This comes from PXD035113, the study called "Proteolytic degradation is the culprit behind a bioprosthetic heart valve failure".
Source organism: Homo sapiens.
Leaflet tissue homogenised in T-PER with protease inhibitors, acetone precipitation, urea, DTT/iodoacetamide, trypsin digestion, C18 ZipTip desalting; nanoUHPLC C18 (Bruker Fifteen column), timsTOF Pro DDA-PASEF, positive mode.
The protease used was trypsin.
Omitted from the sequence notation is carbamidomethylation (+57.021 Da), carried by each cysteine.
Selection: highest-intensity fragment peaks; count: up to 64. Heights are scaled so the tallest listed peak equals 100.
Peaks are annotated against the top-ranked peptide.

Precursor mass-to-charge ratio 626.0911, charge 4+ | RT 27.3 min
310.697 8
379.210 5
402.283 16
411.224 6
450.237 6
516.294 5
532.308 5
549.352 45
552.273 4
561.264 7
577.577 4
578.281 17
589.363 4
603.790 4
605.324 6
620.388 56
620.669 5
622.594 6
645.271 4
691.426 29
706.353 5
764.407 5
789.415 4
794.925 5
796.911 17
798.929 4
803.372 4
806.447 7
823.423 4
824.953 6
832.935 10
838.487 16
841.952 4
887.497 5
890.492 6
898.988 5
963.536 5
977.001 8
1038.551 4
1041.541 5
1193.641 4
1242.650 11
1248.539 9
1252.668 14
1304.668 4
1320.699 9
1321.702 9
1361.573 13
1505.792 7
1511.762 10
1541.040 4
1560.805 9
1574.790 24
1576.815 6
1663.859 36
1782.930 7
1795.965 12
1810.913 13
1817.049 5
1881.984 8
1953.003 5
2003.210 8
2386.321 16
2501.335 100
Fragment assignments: y(3) = 402.283, y(4) = 549.352, y(5) = 620.388, y(5)++ = 310.697, y(6) = 691.426, y(7) = 838.487, y(14)++ = 806.447, y(15)++ = 841.952, b(4) = 450.237, b(6) = 706.353, b(10) = 1193.641, b(11) = 1321.702, b(13) = 1505.792, b(14)++ = 796.911, b(15) = 1663.859, b(16) = 1810.913, b(17) = 1881.984, b(18) = 1953.003, b(18)++ = 977.001, b(5)-NH3 = 561.264, b(11)-NH3 = 1304.668, b(14)-H2O = 1574.790, b(15)-H2O++ = 823.423, b(19)-H2O++ = 1041.541, a(16) = 1782.930, precursor = 2501.335
Top hit: KGYTQQLAFRQPSSAFAAFVKR (confidence 99%)
Modifications: none; Share of listed intensity explained: 63%; Bonds covered: 13 of 21; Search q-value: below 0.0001; Protein match: Complement C3 (C3, P01024); Position in protein: 1051-1072; Observed mass: 2500.335 Da